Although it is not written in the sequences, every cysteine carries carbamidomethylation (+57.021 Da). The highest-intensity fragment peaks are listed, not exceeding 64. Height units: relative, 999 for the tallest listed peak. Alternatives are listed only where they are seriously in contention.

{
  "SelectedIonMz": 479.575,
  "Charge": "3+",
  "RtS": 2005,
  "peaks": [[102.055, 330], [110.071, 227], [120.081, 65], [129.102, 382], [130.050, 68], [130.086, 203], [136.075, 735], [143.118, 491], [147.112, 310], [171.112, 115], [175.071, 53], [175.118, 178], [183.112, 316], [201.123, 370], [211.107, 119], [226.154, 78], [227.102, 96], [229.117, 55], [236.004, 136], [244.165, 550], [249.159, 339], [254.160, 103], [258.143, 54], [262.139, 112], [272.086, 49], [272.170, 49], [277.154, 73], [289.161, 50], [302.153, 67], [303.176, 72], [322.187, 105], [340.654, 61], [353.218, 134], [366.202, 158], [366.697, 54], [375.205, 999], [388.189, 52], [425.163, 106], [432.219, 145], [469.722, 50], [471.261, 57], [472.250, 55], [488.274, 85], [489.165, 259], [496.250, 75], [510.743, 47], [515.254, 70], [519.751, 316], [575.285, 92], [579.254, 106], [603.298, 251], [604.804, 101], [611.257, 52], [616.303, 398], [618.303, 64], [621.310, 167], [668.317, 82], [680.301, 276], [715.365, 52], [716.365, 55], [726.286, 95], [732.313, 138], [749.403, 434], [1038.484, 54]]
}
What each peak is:
147.112 → y1 +K
262.139 → y2 +D
496.250 → y4 +PH
749.403 → y6 +PR
375.205 → y6^2
1038.484 → y9 +SSD
519.751 → y9^2
604.804 → y11^2 +GI
229.117 → b2 +EV
129.102 → y1-H2O
130.086 → y1-NH3
366.202 → y6-H2O^2
510.743 → y9-H2O^2
211.107 → b2-H2O
102.055 → a1
201.123 → a2
258.143 → a3
488.274 → int PRPH
603.298 → int PRPHD
110.071 → immonium H
Top hit: EVGISSDPRPHDK (99%)
Formula: C60H97N19O22
Share of listed intensity explained: 42%
Bonds covered: 6 of 12
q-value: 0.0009
Protein's organism: Mus musculus
Further peaks fit a co-eluting peptide: YLTM(+15.99)EAGR, 2+, precursor 478.73. Ions: y1 175.118, b2 277.154, y3 303.176, y4 432.219, y5 579.254, y6 680.301

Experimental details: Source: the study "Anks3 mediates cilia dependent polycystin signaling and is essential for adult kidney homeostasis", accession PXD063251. The sample material stems from Mus musculus. The sample: strain: Pkd1 flox/flox; Pax8rtTA; TetOCre; material: primary kidney cell culture; extract: anti-Anks3 immunoprecipitate, 75 kDa gel band. For digestion, trypsin was used. Analysis was carried out on Q Exactive Plus.